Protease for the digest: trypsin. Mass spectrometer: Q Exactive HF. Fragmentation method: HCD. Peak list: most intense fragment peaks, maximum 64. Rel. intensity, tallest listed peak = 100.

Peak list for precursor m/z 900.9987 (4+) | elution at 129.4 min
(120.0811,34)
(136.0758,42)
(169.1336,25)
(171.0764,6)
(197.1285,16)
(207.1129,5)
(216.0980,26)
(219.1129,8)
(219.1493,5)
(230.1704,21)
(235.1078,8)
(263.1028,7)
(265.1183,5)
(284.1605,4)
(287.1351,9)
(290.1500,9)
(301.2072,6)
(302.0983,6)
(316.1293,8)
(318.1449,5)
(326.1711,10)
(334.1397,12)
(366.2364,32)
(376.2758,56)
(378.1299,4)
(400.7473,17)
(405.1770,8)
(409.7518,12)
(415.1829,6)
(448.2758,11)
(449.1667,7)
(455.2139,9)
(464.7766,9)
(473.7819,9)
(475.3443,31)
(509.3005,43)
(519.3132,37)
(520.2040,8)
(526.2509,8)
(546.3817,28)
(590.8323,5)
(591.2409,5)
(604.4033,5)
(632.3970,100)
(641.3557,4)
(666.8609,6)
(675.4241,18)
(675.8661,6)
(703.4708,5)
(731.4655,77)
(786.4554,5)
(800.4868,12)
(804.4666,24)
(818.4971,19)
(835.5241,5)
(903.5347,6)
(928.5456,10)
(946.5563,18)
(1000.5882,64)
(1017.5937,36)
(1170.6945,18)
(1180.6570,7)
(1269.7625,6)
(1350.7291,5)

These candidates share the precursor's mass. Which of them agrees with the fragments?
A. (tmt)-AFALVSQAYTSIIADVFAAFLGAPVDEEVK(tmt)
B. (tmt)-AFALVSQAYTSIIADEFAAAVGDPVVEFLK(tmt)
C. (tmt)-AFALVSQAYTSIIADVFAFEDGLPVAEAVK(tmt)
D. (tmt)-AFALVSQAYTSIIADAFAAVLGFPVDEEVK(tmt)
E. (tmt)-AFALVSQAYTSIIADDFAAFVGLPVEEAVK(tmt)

(E)

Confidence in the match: 0.99
Fragment assignments: 376.2758 -> y1 +K(tmt), 475.3443 -> y2 +V, 546.3817 -> y3 +A, 675.4241 -> y4 +E, 804.4666 -> y5 +E, 903.5347 -> y6 +V, 1000.5882 -> y7 +P, 1170.6945 -> y9 +GL, 1269.7625 -> y10 +V, 301.2072 -> b1 +(tmt)-A, 448.2758 -> b2 +F, 519.3132 -> b3 +A, 632.3970 -> b4 +L, 731.4655 -> b5 +V, 818.4971 -> b6 +S, 946.5563 -> b7 +Q, 1017.5937 -> b8 +A, 1180.6570 -> b9 +Y, 786.4554 -> y5-H2O, 800.4868 -> b6-H2O, 928.5456 -> b7-H2O, 1350.7291 -> b11-H2O, 604.4033 -> a4, 703.4708 -> a5, 169.1336 -> internal-PV-CO, 197.1285 -> internal-PV, 207.1129 -> internal-AY-CO, 216.0980 -> internal-SQ, 219.1129 -> internal-FA, 235.1078 -> internal-AY, 263.1028 -> internal-DF, 265.1183 -> internal-YT, 287.1351 -> internal-SQA, 290.1500 -> internal-FAA, 302.0983 -> internal-ADD, 326.1711 -> internal-PVE, 334.1397 -> internal-DFA, 378.1299 -> internal-DDF, 405.1770 -> internal-DFAA, 415.1829 -> internal-IADD, 449.1667 -> internal-ADDF, 455.2139 -> internal-PVEE, 526.2509 -> internal-PVEEA, 120.0811 -> immonium F, 136.0758 -> immonium Y, 230.1704 -> tag ion